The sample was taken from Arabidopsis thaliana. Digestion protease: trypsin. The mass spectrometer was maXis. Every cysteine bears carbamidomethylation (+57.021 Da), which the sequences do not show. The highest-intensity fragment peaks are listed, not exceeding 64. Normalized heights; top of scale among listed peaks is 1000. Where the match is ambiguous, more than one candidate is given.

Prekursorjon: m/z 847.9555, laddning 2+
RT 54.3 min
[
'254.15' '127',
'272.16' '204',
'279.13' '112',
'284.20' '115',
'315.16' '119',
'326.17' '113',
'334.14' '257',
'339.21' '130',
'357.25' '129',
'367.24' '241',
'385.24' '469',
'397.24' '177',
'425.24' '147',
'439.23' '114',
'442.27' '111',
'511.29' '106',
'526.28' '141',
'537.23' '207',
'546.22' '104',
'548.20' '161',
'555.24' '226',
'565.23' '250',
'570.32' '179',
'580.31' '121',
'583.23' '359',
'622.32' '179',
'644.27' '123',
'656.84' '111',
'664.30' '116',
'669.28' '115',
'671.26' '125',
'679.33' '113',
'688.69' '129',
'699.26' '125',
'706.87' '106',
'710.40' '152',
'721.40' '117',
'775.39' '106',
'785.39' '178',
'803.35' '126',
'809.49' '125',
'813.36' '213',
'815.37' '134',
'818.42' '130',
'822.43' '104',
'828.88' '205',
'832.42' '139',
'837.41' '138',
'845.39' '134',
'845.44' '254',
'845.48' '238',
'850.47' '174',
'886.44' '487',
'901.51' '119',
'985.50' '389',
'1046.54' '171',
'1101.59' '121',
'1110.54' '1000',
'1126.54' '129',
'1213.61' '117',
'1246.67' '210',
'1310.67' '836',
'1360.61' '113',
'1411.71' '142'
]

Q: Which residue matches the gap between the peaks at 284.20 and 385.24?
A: The gap comes to 101.04. The residue that fits is threonine (T), residue mass 101.05.

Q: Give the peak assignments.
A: 622.32 = y5; 785.39 = y6 +Y; 886.44 = y7 +T; 985.50 = y8 +V; 1213.61 = y10 +DL; 1310.67 = y11 +P; 1411.71 = y12 +T; 284.20 = b3 +LGI; 385.24 = b4 +T; 1246.67 = y11-64; 367.24 = b4-18; 357.25 = a4; 254.15 = internal GIT-18; 272.16 = internal GIT; 326.17 = internal PDL

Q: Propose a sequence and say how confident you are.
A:
* LGITPDLVTYNTM[+15.9949]IK | 0.99